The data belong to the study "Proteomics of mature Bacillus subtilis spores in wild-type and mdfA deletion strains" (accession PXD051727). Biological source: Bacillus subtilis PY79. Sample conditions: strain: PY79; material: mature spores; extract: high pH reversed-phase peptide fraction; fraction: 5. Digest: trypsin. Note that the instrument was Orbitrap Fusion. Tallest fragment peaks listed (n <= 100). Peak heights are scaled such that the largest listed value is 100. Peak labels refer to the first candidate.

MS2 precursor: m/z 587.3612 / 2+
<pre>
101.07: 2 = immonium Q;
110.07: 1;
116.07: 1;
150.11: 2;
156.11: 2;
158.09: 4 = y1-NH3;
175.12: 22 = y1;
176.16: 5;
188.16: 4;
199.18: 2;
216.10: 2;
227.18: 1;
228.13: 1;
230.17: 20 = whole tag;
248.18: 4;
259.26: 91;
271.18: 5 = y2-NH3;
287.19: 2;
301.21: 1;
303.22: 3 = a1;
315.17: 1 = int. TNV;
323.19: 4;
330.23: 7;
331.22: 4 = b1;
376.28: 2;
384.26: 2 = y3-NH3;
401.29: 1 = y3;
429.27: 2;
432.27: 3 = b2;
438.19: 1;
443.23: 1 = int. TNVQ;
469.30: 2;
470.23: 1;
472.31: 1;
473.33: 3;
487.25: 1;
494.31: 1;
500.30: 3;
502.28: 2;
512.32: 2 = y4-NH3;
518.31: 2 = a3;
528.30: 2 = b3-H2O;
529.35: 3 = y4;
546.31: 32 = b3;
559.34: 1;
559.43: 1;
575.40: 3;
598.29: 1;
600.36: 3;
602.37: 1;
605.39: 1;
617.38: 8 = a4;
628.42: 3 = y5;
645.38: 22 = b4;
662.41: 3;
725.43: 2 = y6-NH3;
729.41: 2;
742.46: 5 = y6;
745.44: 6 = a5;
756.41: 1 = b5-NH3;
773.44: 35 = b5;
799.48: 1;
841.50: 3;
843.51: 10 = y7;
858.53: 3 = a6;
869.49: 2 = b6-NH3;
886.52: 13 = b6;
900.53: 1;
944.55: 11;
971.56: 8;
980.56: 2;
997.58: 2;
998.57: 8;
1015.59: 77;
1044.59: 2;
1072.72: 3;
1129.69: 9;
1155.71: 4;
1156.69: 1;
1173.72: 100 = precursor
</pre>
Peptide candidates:
1) [TMT6plex]-TTNVQLLR | confident, 99%
PTMs: a TMT 6/10/11-plex tag on the N-terminus
Calculated monoisotopic mass: 1172.7080 Da
Share of listed intensity explained: 52%
Bond coverage: 7 of 7
Protein match: Aldose 1-epimerase (galM, P39840)
Protein's organism: Bacillus subtilis
Observed mass: 1172.708 Da
Order taken from the database: none